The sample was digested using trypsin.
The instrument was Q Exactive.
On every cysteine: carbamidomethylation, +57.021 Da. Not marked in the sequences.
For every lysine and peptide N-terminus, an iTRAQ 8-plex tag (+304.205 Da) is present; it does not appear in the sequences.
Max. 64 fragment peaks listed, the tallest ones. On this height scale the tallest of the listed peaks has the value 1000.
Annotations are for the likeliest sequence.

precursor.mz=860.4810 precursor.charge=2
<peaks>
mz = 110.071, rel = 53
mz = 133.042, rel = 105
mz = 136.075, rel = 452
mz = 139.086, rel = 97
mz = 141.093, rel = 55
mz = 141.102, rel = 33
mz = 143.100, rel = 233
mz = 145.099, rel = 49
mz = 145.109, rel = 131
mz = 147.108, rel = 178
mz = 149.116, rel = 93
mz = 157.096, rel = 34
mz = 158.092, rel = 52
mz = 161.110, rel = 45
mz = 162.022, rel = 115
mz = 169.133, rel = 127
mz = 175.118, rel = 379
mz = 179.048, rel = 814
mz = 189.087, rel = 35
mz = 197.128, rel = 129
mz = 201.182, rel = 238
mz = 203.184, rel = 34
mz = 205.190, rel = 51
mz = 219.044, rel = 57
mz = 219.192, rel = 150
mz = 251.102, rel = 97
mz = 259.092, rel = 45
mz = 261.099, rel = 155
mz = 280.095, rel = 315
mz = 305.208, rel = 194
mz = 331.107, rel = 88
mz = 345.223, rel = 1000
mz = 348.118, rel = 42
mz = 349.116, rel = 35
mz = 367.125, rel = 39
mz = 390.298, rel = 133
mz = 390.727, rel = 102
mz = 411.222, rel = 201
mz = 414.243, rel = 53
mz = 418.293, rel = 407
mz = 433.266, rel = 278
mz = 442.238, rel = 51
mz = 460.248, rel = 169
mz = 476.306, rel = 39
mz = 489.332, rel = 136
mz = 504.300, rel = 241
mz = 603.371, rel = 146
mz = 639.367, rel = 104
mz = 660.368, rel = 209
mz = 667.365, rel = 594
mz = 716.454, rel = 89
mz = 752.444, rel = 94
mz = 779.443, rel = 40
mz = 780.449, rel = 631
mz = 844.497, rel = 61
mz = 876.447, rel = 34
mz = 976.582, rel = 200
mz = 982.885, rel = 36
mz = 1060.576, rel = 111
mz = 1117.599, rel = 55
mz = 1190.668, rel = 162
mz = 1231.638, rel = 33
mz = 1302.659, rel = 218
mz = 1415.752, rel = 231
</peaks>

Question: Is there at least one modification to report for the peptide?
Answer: No reportable modification.

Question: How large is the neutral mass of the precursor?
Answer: First m/z − 1.00728, then × 2: 1718.947 Da.

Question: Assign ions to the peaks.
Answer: {"158.092": "y1-NH3", "175.118": "y1", "305.208": "whole tag", "345.223": "y3", "390.298": "a1", "418.293": "b1", "442.238": "y4-H2O", "460.248": "y4", "489.332": "b2", "603.371": "b3", "660.368": "y6", "716.454": "b4", "876.447": "y8", "1060.576": "b7", "1117.599": "y10", "1231.638": "y11", "1302.659": "y12", "1415.752": "b11-NH3"}

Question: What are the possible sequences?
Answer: {"IANLQTDLSDGLR": "very strong"}

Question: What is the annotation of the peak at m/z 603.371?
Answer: It is b3 at m/z 603.371: the first 3 residues (IAN), charge 1+.